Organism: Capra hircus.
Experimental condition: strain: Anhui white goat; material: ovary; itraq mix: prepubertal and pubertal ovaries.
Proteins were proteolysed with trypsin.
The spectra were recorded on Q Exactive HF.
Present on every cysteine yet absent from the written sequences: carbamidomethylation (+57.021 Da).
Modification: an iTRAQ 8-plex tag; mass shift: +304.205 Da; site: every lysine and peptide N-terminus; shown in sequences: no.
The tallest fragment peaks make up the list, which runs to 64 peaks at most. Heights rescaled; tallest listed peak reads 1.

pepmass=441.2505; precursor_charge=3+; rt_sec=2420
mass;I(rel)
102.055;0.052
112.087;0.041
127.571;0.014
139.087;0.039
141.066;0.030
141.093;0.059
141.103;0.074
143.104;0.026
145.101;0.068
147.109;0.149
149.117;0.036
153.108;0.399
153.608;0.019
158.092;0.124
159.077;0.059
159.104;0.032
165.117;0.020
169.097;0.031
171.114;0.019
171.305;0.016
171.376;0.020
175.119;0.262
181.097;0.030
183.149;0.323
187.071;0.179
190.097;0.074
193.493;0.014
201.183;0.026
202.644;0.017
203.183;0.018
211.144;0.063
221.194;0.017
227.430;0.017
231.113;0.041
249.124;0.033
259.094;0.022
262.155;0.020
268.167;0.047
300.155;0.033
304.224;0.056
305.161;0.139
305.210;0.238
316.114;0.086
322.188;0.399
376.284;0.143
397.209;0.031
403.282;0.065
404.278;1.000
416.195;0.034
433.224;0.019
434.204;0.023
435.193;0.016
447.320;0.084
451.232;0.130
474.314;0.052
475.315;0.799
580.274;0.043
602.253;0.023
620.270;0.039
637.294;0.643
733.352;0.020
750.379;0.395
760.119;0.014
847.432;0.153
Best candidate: VAPLGEEFR, probability 0.99
Calculated mass: 1320.7345 Da
Explained intensity: 76%
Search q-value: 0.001
Neutral mass: 1320.730 Da
Stretches of unproven order: none
Fragment matches:
y1: 175.119
y2: 322.188
y3: 451.232
y4: 580.274
y5: 637.294
y6: 750.379
y7: 847.432
b1: 404.278
b2: 475.315
y1-17: 158.092
y2-17: 305.161
y3-18: 433.224
y3-17: 434.204
y5-17: 620.270
y6-17: 733.352
a1: 376.284
a2: 447.320
internal AP-28: 141.103
internal GE-28: 159.077
internal AP: 169.097
internal LG: 171.114
internal PL-28: 183.149
internal GE: 187.071
internal PL: 211.144
internal EE: 259.094
internal PLG: 268.167
internal LGE: 300.155
internal GEE: 316.114
internal PLGE: 397.209
imm E: 102.055
imm R-17: 112.087